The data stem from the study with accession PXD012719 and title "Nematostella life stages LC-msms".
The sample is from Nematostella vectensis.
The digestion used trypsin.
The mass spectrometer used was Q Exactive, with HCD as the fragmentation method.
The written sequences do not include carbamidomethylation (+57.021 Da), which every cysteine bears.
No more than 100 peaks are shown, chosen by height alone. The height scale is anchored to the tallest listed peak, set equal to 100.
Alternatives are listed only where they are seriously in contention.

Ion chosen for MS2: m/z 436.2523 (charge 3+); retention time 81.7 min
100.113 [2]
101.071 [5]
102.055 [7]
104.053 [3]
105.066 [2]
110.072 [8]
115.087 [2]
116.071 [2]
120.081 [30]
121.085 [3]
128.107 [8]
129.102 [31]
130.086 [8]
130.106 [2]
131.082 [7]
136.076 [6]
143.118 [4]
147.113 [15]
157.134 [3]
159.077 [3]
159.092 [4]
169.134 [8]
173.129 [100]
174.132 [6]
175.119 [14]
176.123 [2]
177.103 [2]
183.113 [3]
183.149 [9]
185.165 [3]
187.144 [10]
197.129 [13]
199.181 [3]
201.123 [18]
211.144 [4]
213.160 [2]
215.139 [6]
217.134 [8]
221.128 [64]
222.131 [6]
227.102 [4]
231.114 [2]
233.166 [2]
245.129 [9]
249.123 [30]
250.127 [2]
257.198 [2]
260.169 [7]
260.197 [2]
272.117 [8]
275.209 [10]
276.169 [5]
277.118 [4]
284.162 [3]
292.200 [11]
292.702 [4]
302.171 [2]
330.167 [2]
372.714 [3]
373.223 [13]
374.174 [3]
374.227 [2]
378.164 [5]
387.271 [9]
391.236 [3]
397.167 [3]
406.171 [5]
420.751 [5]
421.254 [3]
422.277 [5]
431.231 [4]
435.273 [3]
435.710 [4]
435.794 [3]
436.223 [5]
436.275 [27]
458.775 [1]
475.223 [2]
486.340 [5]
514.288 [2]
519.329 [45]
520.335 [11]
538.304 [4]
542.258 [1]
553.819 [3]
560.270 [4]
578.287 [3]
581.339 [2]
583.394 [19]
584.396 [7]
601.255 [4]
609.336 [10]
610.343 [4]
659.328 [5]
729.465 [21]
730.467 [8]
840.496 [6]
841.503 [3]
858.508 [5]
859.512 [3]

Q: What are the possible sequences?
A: SITFEPIPFKK
Match probability: 99%

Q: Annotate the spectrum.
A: {"102.06": "E immonium", "120.08": "F immonium", "121.09": "F immonium iso1", "129.10": "y1-H2O", "130.09": "y1-NH3", "130.11": "y1-H2O iso1", "147.11": "y1", "173.13": "a2", "174.13": "a2 iso1", "183.11": "b2-H2O", "201.12": "b2", "257.20": "y2-H2O", "260.17": "y4^2", "275.21": "y2", "284.16": "b3-H2O", "302.17": "b3", "373.22": "int PFK", "374.17": "int FEP", "374.23": "int PFK iso1", "378.16": "int TFE", "420.75": "y7-H2O^2", "421.25": "y7-H2O^2 iso1", "422.28": "y3", "431.23": "b4-H2O", "519.33": "y4", "520.34": "y4 iso1", "553.82": "y9^2", "560.27": "b5-H2O", "578.29": "b5", "729.47": "y6", "730.47": "y6 iso1", "840.50": "y7-H2O", "841.50": "y7-H2O iso1", "858.51": "y7", "859.51": "y7 iso1"}

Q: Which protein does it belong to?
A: HTH OST-type domain-containing protein (NEMVEDRAFT_v1g175950, A7T0C0), residues 34 to 44.

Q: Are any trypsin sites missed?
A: Count: 1. Location: after K10.

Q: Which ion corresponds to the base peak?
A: You are looking at a2 at m/z 173.129, which corresponds to the first 2 residues (SI), charge 1+, minus CO.